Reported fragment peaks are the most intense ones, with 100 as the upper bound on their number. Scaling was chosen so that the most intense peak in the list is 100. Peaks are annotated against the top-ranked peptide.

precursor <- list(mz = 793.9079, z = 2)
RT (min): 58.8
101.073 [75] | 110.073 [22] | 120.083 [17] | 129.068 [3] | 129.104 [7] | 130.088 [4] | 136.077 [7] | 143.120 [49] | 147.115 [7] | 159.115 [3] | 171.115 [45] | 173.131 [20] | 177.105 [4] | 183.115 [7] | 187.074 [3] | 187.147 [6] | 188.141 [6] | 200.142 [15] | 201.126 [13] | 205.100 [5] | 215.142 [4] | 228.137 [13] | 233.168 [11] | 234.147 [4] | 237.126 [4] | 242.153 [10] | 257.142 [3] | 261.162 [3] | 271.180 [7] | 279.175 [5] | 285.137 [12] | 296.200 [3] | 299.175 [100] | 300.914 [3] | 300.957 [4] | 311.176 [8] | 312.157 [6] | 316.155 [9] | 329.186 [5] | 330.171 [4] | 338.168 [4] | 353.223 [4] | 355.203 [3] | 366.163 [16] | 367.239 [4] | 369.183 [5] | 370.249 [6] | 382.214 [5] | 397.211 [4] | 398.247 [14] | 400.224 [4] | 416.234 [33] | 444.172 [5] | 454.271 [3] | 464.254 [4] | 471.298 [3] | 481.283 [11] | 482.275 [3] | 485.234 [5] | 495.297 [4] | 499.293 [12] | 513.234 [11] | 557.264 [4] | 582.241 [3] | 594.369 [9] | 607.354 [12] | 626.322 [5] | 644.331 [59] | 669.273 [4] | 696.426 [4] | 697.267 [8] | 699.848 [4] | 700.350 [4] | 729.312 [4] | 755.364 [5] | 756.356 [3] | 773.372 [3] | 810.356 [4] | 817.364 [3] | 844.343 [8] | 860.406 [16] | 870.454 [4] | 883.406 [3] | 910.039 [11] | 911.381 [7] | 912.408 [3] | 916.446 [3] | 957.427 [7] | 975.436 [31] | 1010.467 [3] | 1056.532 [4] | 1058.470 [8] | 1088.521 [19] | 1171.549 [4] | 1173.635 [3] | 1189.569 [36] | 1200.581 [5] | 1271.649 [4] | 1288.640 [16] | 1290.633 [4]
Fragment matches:
299.175,b3
101.073,Q immonium
644.331,y5
143.120,a2
171.115,b2
1189.569,y10
416.234,y3
975.436,y8
110.073,H immonium
173.131,int VT-28
1088.521,y9
120.083,F immonium
366.163,int PMH
1288.640,y11
860.406,y7
200.142,int QV-28
398.247,b4
201.126,int VT
228.137,int QV
499.293,b5
285.137,int HF
513.234,int PMHF
481.283,b5-18
242.153,int LQ
316.155,int IDS
594.369,b6-18
311.176,int QVT-18
957.427,y8-18
271.180,a3
183.115,int VT-18
370.249,a4
187.147,int TI-28
312.157,int TID-18
329.186,int QVT
279.175,y2
755.364,y6-18
215.142,int TI
700.350,y12-18^2+i
1290.633,b12-18
1171.549,y10-18
330.171,int TID
699.848,y12-18^2
471.298,a5
773.372,y6
257.142,int HF-28
261.162,y2-18
Suggested sequence: GLQVTIDSEPMHFI, probability 99%
Mods: none | Chemical formula: C71H111N17O22S | Calculated monoisotopic mass: 1585.7810 Da | Neutral mass: 1585.801 Da | Order not fixed by the main ion series: G1-L2, P10-M11, F13-I14

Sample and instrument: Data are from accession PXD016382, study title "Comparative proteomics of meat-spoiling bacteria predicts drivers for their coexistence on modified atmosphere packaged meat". Experimental condition: material: bacterial cells; medium: meat simulation medium; time: exponential growth phase. Proteins were proteolysed with trypsin. The peptide ions were fragmented by HCD; the mass spectrometer was Q Exactive HF-X.